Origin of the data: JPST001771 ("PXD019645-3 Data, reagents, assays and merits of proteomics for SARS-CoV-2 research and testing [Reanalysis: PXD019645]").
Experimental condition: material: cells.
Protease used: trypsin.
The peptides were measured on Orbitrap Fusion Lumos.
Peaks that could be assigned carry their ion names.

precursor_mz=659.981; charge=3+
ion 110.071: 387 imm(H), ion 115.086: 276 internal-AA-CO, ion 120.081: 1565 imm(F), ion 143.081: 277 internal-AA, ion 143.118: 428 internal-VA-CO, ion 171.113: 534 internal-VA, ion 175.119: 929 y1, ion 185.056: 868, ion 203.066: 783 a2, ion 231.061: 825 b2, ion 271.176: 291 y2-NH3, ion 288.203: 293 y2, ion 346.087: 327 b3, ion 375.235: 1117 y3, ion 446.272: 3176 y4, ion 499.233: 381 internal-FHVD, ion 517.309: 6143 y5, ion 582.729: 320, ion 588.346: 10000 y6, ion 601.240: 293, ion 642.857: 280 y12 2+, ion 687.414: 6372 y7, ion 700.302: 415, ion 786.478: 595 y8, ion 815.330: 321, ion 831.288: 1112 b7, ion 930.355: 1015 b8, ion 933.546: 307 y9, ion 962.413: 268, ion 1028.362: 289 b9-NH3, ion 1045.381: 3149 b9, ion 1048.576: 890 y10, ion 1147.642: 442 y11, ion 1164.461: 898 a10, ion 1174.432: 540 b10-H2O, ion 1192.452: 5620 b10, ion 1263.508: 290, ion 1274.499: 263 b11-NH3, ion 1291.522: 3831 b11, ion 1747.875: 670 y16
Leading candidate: DDDSNFHVDFVVAAASLR
Est. probability: 0.99
Also possible: none in contention
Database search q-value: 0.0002 | Measured neutral mass: 1976.921 Da | Residues whose order the peaks leave open: S4-F6